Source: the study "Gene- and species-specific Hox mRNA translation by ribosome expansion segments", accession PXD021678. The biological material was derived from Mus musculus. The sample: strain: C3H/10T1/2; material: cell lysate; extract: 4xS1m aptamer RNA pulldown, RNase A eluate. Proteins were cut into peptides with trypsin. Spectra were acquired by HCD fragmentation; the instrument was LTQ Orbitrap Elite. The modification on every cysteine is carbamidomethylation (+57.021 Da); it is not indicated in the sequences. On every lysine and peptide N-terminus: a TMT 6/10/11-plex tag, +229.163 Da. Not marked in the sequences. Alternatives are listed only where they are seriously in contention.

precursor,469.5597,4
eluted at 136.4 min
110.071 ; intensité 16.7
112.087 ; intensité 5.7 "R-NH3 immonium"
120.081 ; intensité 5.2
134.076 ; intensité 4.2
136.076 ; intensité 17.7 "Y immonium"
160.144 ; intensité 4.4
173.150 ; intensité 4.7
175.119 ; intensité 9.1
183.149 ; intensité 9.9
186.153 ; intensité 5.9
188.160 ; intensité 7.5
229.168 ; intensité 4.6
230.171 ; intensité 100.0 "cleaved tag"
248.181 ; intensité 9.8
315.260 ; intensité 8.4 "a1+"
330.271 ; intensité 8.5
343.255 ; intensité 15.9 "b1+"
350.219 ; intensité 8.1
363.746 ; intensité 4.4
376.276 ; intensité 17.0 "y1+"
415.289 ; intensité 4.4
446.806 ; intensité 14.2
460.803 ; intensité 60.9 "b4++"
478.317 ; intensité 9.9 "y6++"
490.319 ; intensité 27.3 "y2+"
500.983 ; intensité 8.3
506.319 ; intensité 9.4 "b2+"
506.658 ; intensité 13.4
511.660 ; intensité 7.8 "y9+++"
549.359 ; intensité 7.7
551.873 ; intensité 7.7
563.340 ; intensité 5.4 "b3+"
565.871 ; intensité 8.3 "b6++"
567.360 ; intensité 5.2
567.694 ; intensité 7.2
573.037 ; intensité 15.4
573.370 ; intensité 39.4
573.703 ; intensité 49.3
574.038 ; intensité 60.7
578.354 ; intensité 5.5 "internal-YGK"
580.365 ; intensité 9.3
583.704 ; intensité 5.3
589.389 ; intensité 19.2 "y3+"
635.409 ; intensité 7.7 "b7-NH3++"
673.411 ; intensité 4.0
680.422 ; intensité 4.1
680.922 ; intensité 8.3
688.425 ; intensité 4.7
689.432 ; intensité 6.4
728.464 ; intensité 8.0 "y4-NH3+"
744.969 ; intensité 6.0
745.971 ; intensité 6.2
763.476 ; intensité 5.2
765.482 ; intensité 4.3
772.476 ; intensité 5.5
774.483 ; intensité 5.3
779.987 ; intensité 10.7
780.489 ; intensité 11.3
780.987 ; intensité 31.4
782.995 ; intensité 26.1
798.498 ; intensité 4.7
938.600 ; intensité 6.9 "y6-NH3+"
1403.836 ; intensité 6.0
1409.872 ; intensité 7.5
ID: LYGKPIRVNK
Estimated probability: 99%
PTMs: only the fixed ones
Chemical formula: C79[13C]12H154N19[15N]3O19
Monoisotopic mass: 1874.2074 Da
Precursor error: +1.2 ppm
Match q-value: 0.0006
Measured neutral mass: 1874.210 Da